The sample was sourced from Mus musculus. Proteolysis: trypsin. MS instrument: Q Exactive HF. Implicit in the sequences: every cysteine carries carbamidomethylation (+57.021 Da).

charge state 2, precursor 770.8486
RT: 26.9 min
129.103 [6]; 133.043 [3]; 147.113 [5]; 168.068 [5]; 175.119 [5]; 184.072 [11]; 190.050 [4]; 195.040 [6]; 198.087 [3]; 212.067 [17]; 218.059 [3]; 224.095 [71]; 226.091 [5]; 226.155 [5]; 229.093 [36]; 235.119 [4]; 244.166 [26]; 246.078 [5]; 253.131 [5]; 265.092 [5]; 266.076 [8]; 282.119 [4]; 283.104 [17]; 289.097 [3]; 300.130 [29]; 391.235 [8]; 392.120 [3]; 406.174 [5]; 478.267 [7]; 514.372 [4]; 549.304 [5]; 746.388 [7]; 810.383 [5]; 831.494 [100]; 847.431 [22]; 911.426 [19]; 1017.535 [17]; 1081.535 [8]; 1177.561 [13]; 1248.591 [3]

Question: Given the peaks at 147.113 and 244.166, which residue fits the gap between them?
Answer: A gap of 97.053 fits proline (P), residue mass 97.053.

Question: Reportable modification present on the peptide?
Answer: Yes, this peptide has oxidation on M9.

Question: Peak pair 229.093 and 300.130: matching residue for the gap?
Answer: That is a gap of 71.037, so it matches alanine (A) (residue mass 71.037).

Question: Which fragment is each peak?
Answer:
147.11: y(1)
244.17: y(2)
391.24: y(3)
478.27: y(4)
549.30: y(5)
810.38: y(7)
911.43: y(8)
1081.54: y(10)
229.09: b(2)
300.13: b(3)
129.10: y(1)-H2O
226.16: y(2)-H2O
746.39: y(7)-CH4SO
847.43: y(8)-CH4SO
1017.54: y(10)-CH4SO
1177.56: y(11)-CH4SO
212.07: b(2)-NH3
282.12: b(3)-H2O
283.10: b(3)-NH3
289.10: int(ACG)
133.04: imm(C(cam))

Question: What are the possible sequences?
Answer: NNACGITNM[+15.9949]ASFPK
Estimated confidence: 0.99